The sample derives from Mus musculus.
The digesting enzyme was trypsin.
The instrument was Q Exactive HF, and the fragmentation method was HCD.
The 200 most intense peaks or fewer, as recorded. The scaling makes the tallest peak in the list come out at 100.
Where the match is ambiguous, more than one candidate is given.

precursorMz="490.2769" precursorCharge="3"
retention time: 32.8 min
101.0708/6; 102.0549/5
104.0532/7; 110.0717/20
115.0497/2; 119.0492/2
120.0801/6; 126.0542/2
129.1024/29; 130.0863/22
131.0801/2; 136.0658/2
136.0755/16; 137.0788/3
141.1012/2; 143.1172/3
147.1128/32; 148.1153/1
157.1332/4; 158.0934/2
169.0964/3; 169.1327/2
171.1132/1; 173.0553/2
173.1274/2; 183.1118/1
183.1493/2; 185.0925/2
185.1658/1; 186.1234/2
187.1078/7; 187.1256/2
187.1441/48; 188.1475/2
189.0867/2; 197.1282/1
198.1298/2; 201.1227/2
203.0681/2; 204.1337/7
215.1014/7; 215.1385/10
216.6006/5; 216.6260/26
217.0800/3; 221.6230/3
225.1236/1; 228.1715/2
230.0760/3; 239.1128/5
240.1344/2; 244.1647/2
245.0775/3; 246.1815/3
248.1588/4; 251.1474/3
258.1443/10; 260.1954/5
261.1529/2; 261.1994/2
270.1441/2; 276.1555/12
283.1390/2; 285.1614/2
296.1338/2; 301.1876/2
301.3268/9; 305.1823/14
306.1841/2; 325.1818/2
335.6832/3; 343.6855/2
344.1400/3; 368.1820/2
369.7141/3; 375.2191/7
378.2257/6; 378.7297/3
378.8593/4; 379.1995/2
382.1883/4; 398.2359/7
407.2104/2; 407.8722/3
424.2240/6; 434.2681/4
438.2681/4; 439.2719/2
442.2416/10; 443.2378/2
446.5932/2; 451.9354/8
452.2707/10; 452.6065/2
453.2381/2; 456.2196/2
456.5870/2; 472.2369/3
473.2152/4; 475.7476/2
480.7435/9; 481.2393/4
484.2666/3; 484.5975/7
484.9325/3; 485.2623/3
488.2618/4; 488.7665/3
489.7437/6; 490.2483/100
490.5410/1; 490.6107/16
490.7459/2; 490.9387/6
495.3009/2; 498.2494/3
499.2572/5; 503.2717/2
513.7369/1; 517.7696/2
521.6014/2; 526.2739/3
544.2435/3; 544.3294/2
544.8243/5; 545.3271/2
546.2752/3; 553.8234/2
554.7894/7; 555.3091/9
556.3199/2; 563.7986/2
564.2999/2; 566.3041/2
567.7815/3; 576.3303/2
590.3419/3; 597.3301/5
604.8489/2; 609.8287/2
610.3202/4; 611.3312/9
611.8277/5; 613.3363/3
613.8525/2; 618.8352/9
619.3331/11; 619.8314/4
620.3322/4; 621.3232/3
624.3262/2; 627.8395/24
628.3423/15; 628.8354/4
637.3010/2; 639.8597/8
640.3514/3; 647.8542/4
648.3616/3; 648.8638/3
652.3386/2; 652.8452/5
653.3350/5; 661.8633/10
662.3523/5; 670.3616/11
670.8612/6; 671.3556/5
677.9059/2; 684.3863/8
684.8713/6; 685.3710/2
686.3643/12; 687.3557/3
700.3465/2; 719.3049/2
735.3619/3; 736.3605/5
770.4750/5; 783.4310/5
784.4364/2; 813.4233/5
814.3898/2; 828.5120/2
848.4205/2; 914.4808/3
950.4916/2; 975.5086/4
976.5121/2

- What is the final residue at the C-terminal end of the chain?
  Lysine, written K.

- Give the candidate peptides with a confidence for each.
  TLQRNGLMLHTGK
ID confidence: high, 90%

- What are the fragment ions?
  [(147.1128, "y1"), (204.1337, "y2"), (305.1823, "y3"), (442.2416, "y4"), (221.6230, "y4(2+)"), (686.3643, "y6"), (343.6855, "y6(2+)"), (627.8395, "y11(2+)"), (684.3863, "y12(2+)"), (456.5870, "y12(3+)"), (215.1385, "b2"), (613.3363, "b5"), (670.3616, "b6"), (335.6832, "b6(2+)"), (914.4808, "b8"), (661.8633, "b12(2+)"), (129.1024, "y1-18"), (130.0863, "y1-17"), (186.1234, "y2-18"), (187.1078, "y2-17"), (424.2240, "y4-18"), (618.8352, "y11-18(2+)"), (619.3331, "y11-17(2+)"), (197.1282, "b2-18"), (325.1818, "b3-18"), (653.3350, "b6-17"), (624.3262, "b11-18(2+)"), (652.8452, "b12-18(2+)"), (187.1441, "a2"), (484.2666, "p-18(3+)"), (484.5975, "p-17(3+)"), (143.1172, "int. GL-28"), (171.1132, "int. GL"), (239.1128, "int. HT"), (251.1474, "int. LH"), (296.1338, "int. HTG"), (382.1883, "int. MLH"), (101.0708, "Q immonium"), (104.0532, "M immonium"), (110.0717, "H immonium"), (148.1153, "y1 13C"), (188.1475, "a2 13C"), (306.1841, "y3 13C"), (484.9325, "p-17(3+) 13C"), (485.2623, "p-17(3+) 13C2"), (619.8314, "y11-17(2+) 13C"), (620.3322, "y11-17(2+) 13C2"), (628.3423, "y11(2+) 13C")]